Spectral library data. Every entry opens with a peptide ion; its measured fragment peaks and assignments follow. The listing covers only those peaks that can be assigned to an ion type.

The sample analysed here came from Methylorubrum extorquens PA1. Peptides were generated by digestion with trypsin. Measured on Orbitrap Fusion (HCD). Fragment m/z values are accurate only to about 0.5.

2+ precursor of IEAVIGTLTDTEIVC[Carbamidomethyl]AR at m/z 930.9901
175.15, 234 y1
243.23, 184 b2
314.12, 1000 b3
385.35, 391 a4
406.26, 272 y3
413.33, 693 b4
505.42, 398 y4
526.36, 206 b5
922.35, 210 p-H2O++
963.68, 322 y8
1064.64, 376 y9
1335.71, 242 y12
1448.86, 234 y13
Confidence in the match: high, 99%

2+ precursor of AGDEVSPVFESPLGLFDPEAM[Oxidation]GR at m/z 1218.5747
175.17, 190 y1
232.32, 193 y2
244.03, 235 b3
355.34, 247 b4-H2O
373.23, 340 b4
444.23, 242 a5
472.40, 149 b5
541.21, 130 b6-H2O
559.34, 263 b6
676.45, 1000 y6
677.62, 248 y6 M+1
755.37, 228 b8
791.33, 157 y7
938.49, 173 y8
939.73, 641 y17++
983.47, 237 y18++
1108.76, 276 y10
1215.65, 213 b12
1318.93, 231 y12
1405.90, 175 y13
Confidence in the match: high, 99%

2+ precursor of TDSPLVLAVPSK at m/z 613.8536
147.06, 95 y1
217.09, 414 b2
234.09, 67 y2
304.15, 134 b3
331.21, 1000 y3
430.37, 277 y4
462.44, 607 y9++
496.32, 101 b5-H2O
501.43, 338 y5
502.35, 77 y5 M+1
505.99, 344 y10++
514.50, 118 b5
595.43, 123 b6-H2O
713.63, 804 y7
714.53, 90 y7 M+1
826.70, 194 y8
923.75, 255 y9
1010.73, 65 y10
Confidence in the match: high, 99%

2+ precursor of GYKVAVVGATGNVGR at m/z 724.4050
175.15, 186 y1
349.33, 114 b3
420.31, 160 a4
448.31, 644 b4
519.40, 383 b5
603.59, 312 y6
614.46, 255 y13++
618.61, 456 b6
674.57, 257 y7
715.65, 207 p-H2O++
717.47, 362 b7
731.54, 892 y8
830.59, 1000 y9
831.45, 118 y9 M+1
929.68, 412 y10
1000.67, 694 y11
1001.57, 164 y11 M+1
1099.73, 433 y12
Confidence in the match: high, 99%